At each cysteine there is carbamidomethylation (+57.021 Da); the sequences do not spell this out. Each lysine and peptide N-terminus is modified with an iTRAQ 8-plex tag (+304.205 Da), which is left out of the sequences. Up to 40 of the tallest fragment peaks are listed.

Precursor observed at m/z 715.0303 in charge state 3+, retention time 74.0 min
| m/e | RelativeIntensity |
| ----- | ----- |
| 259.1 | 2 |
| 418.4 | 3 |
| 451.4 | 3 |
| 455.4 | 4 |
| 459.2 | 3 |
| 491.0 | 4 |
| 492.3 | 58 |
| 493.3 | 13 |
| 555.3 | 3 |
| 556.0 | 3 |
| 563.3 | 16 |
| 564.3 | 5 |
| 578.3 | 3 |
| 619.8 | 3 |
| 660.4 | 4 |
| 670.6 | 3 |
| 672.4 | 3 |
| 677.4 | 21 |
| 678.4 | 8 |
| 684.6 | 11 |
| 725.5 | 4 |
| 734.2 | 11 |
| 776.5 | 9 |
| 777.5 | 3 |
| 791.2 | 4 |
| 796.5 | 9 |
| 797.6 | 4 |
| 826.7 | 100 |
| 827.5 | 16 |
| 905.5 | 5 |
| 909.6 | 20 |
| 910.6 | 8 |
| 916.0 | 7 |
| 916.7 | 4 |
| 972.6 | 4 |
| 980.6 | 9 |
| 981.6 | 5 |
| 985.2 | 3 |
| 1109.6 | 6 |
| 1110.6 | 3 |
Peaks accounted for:
* 826.7 = b(12)^2+
* 492.3 = y(4)
* 677.4 = y(6)
* 909.6 = b(5)
* 563.3 = y(5)
* 493.3 = y(4) isotope
* 734.2 = b(10)^2+
* 684.6 = b(9)^2+
* 796.5 = b(4)
* 980.6 = b(6)
* 776.5 = y(7)
* 910.6 = b(5) isotope
* 678.4 = y(6) isotope
* 1109.6 = b(7)
* 905.5 = y(8)
* 981.6 = b(6) isotope
* 564.3 = y(5) isotope
* 791.2 = b(11)^2+
* 725.5 = b(3)
* 660.4 = y(6)-NH3
* 797.6 = b(4) isotope
* 777.5 = y(7) isotope
* 418.4 = b(1)
* 1110.6 = b(7) isotope
* 985.2 = b(15)^2+
* 578.3 = b(2)
Suggested sequence: LCFAIAEEEVNAPGYR, probability 0.99
Mods: only the fixed ones | Chemical formula: C88[13C]7H147N24[15N]O29S | Calculated monoisotopic mass: 2142.0722 Da | Precursor neutral mass: 2142.069 Da

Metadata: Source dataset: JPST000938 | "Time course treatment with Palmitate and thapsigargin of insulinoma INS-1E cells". organism=Rattus rattus. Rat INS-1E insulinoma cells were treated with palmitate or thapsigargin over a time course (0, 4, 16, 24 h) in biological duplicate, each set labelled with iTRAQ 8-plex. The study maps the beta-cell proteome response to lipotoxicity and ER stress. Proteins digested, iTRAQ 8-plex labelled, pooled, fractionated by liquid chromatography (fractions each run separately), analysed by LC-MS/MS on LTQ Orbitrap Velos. Experimental condition: material: INS-1E insulinoma cells; strain: INS-1E. The proteins underwent trypsin digestion. Mass spectrometer: LTQ Orbitrap Velos. Fragmentation method: CID. Fragment m/z values are accurate only to about 0.5.